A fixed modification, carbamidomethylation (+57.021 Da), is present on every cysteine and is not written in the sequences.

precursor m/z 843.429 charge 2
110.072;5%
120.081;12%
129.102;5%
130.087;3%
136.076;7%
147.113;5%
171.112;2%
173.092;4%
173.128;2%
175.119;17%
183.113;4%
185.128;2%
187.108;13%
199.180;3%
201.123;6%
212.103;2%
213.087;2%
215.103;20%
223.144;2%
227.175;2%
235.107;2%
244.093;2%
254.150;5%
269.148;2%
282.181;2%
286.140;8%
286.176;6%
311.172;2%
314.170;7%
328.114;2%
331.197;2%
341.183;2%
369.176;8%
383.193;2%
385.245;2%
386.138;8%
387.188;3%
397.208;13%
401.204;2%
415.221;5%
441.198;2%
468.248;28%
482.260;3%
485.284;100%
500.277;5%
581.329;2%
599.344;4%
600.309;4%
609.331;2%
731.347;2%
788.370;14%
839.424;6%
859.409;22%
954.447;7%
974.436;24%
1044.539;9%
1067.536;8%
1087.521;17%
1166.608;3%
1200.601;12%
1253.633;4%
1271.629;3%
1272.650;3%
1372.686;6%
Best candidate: DVVTALIDAGMDPNVR
Estimated confidence: very high
Could also be: none found
Modifications: none; Molecular formula: C71H120N20O25S; Matched intensity: 72%; Backbone bonds with an ion: 12 of 15; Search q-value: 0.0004; Order not shown by the fragments: D1-V2, P13-V15
Fragment assignments: 175.119 [y1+], 485.284 [y4+], 600.309 [y5+], 731.347 [y6+], 788.370 [y7+], 859.409 [y8+], 974.436 [y9+], 1087.521 [y10+], 1200.601 [y11+], 1271.629 [y12+], 1372.686 [y13+], 215.103 [b2+], 314.170 [b3+], 415.221 [b4+], 599.344 [b6+], 1253.633 [y12-H2O+], 397.208 [b4-H2O+], 468.248 [b5-H2O+], 581.329 [b6-H2O+], 187.108 [a2+], 286.176 [a3+], 173.092 [int TA], 173.128 [int VT-CO], 183.113 [int VT-H2O], 185.128 [int AL], 199.180 [int LI-CO], 201.123 [int VT], 212.103 [int PN], 213.087 [int DP], 227.175 [int LI], 244.093 [int DAG], 311.172 [int PNV], 385.245 [int VTAL]

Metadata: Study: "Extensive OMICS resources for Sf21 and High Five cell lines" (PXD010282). The study's record names Spodoptera frugiperda and Trichoplusia ni. The sample: strain: Sf21; material: cells; extract: tryptic peptides, high pH reversed-phase prefractionated; method: MaxQuant Andromeda peak list, HCD FTMS. The protease used was trypsin. These are deconvoluted peaks, so an ion of higher charge, the precursor included, can appear at its 1+ m/z.